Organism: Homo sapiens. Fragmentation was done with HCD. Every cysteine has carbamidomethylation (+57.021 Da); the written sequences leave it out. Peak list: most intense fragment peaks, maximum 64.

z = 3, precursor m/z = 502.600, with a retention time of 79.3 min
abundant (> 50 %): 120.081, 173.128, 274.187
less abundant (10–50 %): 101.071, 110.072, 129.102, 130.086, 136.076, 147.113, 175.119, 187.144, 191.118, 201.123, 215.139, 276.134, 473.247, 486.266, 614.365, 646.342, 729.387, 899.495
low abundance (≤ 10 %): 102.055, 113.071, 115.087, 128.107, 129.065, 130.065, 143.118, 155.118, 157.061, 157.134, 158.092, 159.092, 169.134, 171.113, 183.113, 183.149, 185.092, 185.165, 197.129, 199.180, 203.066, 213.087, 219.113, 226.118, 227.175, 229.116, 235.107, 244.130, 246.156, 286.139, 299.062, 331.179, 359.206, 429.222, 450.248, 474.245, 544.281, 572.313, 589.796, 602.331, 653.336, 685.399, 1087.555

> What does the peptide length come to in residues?
It contains 14 residues.

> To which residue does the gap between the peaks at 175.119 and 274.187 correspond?
Here the gap is 99.068, a match for valine (V) with its residue mass of 99.068.

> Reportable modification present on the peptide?
No, none.

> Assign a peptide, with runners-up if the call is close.
TVAFGMGIDKPDVR - 0.99

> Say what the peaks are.
y1 175.119; y2 274.187; y4 486.266; y5 614.365; y6 729.387; y8 899.495; y8^2 450.248; y10 1087.555; y10^2 544.281; y12^2 653.336; b2 201.123; y1-NH3 158.092; b2-H2O 183.113; a2 173.128; internal VA-CO 143.118; internal VA 171.113; internal PD-CO 185.092; internal AF-CO 191.118; internal PD 213.087; internal AF 219.113; internal ID 229.116; internal DK 244.130; internal AFG 276.134; internal GID 286.139; immonium F 120.081

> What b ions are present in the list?
b2.

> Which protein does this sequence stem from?
ATP-dependent DNA helicase Q1 (RECQL, P46063), residues 371 to 384.

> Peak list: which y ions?
y1, y2, y4, y5, y6, y8, y10 and y12.

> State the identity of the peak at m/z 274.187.
The ion observed at m/z 274.187 is y2. It represents the last 2 residues (VR), charge 1+.